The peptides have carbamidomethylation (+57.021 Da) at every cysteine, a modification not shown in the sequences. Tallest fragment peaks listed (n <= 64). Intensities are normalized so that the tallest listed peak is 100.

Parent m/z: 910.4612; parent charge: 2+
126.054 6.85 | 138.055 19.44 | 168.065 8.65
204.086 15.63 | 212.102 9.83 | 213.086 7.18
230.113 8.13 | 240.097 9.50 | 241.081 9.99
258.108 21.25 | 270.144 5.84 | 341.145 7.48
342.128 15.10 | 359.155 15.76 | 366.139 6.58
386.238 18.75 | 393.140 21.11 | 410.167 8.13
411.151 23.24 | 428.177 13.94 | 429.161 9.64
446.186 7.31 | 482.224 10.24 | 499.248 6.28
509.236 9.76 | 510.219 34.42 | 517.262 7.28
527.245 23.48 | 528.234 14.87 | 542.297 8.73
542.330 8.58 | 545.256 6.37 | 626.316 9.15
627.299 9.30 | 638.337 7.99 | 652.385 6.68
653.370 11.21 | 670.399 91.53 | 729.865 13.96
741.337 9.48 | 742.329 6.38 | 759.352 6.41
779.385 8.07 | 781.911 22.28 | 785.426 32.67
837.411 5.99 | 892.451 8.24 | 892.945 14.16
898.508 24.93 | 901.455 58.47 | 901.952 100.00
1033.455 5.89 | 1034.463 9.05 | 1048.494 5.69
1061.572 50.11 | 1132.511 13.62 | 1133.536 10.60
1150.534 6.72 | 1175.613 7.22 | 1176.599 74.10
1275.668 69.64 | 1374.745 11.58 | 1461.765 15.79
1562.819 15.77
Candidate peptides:
#1 QETSVVN[+0.9840]YIDQRPAAK (confidence 99%)
Monoisotopic mass: 1818.9112 Da
Matched intensity: 74%
Species: Homo sapiens
Neutral mass: 1818.908 Da
Marked peaks:
a2 230.113
b2-18 240.097
b2-17 241.081
b2 258.108
b3-18 341.145
b3-17 342.128
b3 359.155
y4 386.238
b4-18 428.177
b4-17 429.161
b4 446.186
a5 517.262
b5-18 527.245
b5-17 528.234
b5 545.256
b6-18 626.316
b6-17 627.299
y11^2+ 638.337
y6-17 653.370
y6 670.399
b7-18 741.337
b7-17 742.329
b7 759.352
y14^2+ 781.911
y7 785.426
b15^2+ 837.411
y8 898.508
precursor-18^2+ 901.455
precursor-17^2+ 901.952
y9 1061.572
b10-18 1132.511
b10 1150.534
y10 1176.599
y11 1275.668
y12 1374.745
y13 1461.765
y14 1562.819

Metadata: Sample organism: Homo sapiens. Proteins were subjected to digestion with trypsin. Fragmentation mode: HCD.